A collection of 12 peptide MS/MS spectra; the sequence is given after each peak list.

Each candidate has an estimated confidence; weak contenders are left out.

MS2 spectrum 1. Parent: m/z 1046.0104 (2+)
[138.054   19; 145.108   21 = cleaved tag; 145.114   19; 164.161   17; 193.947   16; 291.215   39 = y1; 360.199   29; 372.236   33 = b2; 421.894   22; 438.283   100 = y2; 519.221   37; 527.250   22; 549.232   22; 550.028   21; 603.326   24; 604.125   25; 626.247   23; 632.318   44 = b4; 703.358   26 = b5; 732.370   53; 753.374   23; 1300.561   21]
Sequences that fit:
1) [iTRAQ4plex]-LNMEAINYMAADGDFK[iTRAQ4plex] (90%)

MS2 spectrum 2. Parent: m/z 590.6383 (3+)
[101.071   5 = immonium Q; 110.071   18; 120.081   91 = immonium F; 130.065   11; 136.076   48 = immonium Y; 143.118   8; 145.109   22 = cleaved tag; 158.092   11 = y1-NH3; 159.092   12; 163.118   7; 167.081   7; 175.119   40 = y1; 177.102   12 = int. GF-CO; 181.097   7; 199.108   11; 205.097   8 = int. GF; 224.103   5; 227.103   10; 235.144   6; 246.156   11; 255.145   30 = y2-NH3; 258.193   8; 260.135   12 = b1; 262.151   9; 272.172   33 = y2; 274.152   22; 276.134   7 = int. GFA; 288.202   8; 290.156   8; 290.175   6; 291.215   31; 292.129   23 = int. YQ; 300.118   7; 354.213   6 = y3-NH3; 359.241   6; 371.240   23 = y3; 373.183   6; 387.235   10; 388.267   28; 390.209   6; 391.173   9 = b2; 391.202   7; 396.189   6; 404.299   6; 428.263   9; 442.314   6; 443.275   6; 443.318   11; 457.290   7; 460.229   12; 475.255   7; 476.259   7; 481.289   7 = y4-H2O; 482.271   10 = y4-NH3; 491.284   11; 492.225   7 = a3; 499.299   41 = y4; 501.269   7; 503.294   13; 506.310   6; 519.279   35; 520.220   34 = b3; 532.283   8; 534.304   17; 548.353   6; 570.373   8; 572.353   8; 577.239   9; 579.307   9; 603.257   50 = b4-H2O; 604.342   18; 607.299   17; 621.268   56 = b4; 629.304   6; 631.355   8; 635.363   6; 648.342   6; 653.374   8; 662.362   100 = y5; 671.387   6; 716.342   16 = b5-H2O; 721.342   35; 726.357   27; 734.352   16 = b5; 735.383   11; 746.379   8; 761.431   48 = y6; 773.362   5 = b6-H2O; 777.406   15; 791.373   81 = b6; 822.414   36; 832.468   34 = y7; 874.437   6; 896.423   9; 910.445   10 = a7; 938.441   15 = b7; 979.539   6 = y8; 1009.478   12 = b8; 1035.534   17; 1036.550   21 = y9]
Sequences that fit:
1) [iTRAQ4plex]-DMETIGFAVYQVPR (99%)

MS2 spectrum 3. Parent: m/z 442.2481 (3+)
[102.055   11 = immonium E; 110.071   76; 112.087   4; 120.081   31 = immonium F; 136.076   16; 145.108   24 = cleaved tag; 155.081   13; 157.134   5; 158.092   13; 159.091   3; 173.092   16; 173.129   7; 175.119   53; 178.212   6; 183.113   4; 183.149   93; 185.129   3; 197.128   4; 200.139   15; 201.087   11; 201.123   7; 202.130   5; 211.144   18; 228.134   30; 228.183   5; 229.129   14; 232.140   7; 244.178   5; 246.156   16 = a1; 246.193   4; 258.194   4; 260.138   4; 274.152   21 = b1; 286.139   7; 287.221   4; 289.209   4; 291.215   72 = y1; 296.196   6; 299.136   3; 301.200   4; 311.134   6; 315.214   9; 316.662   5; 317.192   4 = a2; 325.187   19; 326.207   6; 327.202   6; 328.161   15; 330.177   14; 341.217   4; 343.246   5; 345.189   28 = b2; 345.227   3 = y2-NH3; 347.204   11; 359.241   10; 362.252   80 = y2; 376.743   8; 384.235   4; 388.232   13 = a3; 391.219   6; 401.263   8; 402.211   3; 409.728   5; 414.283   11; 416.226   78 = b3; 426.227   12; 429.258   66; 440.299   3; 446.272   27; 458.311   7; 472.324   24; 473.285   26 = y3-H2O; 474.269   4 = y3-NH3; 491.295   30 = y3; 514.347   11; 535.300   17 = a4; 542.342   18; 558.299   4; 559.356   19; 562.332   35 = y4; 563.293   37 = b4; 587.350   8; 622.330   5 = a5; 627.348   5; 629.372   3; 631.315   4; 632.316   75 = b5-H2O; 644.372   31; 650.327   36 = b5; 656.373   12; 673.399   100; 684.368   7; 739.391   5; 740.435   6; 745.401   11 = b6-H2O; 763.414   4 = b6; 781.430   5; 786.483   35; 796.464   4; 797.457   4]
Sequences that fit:
1) [iTRAQ4plex]-EAAFSLAEAK[iTRAQ4plex] (99%)

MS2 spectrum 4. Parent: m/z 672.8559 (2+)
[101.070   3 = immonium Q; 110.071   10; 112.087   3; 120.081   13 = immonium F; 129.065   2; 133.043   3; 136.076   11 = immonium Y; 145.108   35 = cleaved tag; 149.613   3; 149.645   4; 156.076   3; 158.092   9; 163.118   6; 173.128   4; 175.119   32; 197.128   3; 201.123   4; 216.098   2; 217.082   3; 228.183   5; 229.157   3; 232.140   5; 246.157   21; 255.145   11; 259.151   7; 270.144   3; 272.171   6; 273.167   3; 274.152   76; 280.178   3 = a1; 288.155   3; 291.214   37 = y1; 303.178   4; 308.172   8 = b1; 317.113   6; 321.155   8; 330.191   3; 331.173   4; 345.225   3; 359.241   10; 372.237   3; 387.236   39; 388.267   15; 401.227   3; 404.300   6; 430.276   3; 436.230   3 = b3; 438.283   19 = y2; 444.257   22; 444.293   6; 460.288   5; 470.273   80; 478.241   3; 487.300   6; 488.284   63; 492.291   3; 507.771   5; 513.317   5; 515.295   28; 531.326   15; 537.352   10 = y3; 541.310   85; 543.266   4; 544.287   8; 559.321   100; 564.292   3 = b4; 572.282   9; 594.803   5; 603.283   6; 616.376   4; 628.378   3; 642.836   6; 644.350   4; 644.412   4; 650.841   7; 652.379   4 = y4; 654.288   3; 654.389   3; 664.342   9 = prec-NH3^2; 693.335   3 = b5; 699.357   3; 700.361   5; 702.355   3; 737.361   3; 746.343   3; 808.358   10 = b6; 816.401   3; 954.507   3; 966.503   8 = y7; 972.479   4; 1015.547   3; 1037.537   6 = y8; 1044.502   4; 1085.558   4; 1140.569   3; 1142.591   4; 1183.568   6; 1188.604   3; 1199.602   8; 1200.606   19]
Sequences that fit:
1) [iTRAQ4plex]-YAGQEDVFK[iTRAQ4plex] (90%)

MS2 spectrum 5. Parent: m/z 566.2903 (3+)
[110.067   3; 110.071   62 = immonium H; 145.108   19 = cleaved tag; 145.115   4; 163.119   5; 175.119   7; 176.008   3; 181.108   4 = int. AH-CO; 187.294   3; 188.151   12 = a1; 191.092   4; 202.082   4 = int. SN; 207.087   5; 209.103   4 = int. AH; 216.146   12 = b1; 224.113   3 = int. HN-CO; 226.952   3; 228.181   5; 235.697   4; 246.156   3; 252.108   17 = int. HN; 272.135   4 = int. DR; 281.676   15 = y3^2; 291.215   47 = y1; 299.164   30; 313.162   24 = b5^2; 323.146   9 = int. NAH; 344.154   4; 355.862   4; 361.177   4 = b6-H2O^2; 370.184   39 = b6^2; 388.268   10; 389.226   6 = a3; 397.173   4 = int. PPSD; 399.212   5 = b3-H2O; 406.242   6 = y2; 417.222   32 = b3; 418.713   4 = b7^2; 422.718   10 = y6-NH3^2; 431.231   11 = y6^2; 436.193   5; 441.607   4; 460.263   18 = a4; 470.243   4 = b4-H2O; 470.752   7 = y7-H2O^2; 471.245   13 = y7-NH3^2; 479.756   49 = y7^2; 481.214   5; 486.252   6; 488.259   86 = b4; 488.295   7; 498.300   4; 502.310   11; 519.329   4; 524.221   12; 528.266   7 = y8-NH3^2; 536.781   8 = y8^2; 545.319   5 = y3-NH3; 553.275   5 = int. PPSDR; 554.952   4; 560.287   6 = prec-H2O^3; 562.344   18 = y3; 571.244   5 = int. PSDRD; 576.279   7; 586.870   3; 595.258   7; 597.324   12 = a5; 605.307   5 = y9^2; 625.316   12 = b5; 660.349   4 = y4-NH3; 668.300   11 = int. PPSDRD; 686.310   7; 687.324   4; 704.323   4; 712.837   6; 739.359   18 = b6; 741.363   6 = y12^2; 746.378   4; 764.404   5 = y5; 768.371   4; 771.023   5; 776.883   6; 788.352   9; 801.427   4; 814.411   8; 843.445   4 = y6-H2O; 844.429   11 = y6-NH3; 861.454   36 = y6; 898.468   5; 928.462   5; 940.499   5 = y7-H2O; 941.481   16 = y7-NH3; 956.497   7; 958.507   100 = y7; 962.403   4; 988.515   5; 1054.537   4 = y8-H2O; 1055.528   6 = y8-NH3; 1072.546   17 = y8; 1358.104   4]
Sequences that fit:
1) [iTRAQ4plex]-ASNAHNPPSDRDK[iTRAQ4plex] (99%)

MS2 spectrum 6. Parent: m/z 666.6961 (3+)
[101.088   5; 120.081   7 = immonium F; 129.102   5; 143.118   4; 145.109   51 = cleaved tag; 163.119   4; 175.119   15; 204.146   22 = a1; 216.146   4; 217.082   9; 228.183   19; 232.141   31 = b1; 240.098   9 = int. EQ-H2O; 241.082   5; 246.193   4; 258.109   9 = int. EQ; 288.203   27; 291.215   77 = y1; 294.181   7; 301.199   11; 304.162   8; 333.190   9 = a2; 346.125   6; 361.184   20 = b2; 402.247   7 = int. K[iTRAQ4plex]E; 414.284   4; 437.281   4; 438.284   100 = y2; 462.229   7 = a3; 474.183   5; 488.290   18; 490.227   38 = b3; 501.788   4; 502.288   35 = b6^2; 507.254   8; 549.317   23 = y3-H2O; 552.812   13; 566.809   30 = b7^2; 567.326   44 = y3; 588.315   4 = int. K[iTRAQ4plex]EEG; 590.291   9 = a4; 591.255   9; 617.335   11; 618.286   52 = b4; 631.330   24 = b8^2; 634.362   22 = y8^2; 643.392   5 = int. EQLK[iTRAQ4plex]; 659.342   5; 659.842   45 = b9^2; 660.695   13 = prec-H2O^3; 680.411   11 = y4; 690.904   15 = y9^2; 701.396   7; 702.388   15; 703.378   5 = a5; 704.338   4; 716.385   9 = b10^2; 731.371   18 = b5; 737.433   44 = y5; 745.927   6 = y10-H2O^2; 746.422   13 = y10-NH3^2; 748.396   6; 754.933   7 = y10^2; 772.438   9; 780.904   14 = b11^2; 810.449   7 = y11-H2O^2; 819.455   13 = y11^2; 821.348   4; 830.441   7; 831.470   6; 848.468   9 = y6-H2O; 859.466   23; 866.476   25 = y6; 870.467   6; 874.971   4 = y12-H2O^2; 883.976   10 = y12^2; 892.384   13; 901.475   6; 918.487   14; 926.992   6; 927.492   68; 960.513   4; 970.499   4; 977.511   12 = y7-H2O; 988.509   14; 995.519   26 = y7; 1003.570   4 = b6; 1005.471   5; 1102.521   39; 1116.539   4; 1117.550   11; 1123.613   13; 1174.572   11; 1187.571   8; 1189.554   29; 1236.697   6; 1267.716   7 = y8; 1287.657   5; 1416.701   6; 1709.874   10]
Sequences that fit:
1) [iTRAQ4plex]-SEEQLK[iTRAQ4plex]EEGIEFK[iTRAQ4plex] (99%)

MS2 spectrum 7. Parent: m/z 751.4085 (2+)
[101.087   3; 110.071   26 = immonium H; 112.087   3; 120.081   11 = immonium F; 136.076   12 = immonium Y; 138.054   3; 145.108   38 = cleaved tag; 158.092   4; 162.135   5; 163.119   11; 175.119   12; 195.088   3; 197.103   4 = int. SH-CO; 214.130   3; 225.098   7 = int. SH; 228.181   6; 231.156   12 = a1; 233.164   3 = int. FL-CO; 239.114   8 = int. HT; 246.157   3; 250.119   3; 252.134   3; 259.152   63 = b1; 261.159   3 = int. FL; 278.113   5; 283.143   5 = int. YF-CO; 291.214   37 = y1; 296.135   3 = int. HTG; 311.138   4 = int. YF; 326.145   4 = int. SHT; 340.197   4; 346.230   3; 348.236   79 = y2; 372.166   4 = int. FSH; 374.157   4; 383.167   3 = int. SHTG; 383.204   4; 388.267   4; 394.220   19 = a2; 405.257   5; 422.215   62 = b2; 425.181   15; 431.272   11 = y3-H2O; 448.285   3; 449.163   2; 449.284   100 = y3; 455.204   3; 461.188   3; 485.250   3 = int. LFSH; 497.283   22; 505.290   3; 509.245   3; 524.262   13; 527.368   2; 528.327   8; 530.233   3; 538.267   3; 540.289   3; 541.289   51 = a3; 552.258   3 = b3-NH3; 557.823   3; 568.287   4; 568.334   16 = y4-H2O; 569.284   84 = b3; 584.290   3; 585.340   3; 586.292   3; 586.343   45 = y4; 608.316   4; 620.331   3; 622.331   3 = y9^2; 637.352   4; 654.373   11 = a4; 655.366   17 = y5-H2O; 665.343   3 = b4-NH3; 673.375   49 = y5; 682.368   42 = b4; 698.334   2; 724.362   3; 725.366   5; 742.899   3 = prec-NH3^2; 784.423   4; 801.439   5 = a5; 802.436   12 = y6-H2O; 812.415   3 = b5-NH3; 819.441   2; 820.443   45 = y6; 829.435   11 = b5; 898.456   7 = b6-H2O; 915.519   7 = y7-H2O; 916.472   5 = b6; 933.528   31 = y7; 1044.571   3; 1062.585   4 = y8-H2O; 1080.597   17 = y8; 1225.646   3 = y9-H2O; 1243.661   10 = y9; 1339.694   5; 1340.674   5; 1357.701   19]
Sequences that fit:
1) [iTRAQ4plex]-NYFLFSHTGK[iTRAQ4plex] (99%)

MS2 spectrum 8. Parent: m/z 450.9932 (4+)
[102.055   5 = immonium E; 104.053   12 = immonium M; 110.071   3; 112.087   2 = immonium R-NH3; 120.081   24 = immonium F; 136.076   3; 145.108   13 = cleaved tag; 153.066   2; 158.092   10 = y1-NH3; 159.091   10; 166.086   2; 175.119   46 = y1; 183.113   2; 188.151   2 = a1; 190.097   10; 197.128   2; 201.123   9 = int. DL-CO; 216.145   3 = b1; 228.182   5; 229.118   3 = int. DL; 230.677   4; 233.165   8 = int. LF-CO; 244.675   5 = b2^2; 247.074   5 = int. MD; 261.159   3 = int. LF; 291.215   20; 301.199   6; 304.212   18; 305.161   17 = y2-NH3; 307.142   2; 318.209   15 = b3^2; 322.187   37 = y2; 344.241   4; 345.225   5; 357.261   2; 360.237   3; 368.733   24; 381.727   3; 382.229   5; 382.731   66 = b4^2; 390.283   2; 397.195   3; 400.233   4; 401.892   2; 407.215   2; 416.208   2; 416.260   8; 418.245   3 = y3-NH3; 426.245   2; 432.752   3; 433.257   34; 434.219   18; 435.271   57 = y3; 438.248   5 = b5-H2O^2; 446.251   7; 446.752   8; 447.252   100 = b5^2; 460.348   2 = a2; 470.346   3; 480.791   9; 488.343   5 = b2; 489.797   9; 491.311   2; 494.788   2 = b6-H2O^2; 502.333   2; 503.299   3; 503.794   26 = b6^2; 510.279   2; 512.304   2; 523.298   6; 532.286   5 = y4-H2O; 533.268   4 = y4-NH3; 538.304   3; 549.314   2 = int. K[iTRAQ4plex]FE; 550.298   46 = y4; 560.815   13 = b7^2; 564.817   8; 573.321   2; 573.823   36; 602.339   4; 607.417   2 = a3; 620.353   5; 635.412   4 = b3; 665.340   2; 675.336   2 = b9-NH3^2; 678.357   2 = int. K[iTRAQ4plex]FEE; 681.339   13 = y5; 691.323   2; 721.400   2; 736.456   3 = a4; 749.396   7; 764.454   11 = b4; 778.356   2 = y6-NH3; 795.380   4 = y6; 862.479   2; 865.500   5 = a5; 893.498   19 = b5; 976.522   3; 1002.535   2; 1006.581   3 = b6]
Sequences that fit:
1) [iTRAQ4plex]-AK[iTRAQ4plex]FEELNMDLFR (99%)

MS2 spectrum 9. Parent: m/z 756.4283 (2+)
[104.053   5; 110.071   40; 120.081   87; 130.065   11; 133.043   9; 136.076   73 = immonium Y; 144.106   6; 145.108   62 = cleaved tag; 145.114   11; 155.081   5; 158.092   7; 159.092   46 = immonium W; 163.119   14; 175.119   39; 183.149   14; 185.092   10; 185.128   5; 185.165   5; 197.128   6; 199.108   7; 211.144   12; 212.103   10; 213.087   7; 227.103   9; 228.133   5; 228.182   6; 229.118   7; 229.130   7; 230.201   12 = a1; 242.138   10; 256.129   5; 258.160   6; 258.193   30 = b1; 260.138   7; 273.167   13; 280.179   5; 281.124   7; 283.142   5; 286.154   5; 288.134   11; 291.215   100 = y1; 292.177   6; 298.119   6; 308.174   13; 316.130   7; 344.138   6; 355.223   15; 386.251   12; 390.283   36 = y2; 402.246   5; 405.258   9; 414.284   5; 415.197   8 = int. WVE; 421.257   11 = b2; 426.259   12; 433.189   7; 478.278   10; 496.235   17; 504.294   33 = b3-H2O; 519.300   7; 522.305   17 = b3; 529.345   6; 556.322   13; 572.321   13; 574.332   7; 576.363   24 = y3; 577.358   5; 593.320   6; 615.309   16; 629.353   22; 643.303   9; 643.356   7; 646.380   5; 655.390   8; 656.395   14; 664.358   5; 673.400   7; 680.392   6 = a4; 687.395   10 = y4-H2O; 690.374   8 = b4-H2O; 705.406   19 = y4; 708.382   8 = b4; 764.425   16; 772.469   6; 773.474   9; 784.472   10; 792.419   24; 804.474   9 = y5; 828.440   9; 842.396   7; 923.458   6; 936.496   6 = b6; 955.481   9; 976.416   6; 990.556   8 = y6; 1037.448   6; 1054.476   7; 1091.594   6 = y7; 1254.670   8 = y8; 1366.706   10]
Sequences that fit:
1) [iTRAQ4plex]-LYTWVEWVK[iTRAQ4plex] (99%)

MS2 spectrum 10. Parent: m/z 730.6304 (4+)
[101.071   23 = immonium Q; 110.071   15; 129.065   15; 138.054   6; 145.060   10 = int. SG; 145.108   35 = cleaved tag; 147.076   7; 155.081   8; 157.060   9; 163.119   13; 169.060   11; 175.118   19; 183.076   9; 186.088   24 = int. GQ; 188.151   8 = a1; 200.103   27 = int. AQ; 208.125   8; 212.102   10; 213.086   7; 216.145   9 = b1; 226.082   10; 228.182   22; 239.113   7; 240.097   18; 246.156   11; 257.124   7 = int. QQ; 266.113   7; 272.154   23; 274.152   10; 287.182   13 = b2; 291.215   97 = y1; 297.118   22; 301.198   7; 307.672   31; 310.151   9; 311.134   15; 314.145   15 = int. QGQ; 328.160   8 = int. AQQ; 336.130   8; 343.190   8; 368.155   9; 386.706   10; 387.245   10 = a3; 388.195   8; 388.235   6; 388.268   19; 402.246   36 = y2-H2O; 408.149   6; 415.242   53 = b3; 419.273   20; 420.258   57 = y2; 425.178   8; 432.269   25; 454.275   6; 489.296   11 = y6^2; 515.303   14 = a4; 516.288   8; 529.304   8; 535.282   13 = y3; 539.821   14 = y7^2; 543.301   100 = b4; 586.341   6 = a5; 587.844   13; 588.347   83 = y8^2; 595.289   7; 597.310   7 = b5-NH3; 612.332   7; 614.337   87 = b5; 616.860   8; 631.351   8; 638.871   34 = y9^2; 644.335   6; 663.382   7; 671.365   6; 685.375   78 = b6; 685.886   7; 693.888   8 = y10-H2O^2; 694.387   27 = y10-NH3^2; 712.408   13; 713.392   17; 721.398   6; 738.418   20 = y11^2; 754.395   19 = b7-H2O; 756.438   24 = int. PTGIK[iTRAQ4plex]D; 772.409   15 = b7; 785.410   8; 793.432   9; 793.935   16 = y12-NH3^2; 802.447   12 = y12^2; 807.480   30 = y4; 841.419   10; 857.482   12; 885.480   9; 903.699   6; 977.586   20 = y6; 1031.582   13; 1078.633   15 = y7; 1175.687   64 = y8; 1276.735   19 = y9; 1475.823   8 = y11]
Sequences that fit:
1) [iTRAQ4plex]-AAQQAASSSGQGQQAQTPTGIK[iTRAQ4plex]DEK[iTRAQ4plex] (99%)

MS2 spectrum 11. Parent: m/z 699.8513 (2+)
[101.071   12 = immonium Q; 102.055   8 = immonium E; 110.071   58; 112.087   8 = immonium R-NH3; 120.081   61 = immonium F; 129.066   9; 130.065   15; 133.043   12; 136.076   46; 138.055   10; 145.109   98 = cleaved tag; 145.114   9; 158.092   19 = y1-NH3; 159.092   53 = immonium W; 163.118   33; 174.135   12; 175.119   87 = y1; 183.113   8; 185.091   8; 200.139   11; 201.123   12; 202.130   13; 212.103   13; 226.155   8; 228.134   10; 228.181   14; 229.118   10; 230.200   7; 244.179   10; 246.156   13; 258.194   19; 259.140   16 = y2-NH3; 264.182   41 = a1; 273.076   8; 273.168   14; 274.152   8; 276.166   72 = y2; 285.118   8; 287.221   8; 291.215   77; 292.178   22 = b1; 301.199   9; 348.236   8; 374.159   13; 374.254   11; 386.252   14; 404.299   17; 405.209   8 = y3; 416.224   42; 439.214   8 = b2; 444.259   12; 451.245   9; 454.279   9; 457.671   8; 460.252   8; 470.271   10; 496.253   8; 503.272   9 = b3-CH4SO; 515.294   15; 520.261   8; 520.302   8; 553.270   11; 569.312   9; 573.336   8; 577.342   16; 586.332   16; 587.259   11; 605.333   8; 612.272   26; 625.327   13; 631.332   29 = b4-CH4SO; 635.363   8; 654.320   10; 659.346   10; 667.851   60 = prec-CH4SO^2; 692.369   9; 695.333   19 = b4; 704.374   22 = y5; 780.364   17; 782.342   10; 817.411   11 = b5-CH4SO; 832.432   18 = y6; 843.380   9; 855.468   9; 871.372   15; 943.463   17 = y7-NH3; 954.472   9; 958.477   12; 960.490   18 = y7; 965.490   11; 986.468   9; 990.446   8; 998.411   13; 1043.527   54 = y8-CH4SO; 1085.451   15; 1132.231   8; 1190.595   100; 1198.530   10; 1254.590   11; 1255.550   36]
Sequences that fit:
1) [iTRAQ4plex]-FM[Oxidation]QQWLETR (99%)

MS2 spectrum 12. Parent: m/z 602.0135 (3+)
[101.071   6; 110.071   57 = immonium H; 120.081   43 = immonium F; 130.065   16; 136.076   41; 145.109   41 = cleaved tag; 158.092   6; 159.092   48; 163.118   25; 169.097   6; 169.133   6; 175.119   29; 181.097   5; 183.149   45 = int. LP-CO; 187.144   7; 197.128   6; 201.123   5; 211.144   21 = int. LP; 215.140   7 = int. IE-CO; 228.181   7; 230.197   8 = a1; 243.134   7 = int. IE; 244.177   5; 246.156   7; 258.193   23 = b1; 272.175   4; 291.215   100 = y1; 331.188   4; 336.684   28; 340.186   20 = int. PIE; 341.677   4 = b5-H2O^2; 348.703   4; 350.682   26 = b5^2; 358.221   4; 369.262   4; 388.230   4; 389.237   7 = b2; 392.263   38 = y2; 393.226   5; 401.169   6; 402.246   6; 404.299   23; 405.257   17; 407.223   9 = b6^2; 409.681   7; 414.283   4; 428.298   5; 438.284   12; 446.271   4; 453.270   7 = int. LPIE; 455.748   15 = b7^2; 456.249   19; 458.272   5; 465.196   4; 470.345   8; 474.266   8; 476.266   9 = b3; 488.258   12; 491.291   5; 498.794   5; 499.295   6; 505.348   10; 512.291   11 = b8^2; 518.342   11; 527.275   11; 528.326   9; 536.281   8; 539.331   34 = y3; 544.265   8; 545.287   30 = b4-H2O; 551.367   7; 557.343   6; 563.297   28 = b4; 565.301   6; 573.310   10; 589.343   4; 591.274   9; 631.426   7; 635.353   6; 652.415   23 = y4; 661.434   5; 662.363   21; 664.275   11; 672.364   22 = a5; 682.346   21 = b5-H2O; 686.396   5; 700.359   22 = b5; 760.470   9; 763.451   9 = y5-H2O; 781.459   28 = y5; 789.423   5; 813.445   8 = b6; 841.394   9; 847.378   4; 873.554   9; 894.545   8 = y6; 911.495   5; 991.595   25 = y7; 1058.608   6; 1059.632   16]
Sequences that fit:
1) [iTRAQ4plex]-IMSSHLPIELFTK[iTRAQ4plex] (99%)

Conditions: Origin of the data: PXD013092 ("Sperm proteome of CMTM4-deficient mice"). The sample derives from Mus musculus. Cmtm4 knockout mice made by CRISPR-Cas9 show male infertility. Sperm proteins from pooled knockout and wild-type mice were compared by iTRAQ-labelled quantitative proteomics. Pooled sperm proteins reduced with DTT, alkylated with iodoacetamide, trypsin digested overnight, iTRAQ labelled; analysed on a Q Exactive. The sample: material: sperm; itraq mix: Cmtm4 knockout and wild type. Proteolytic enzyme: trypsin. The instrument used was Q Exactive.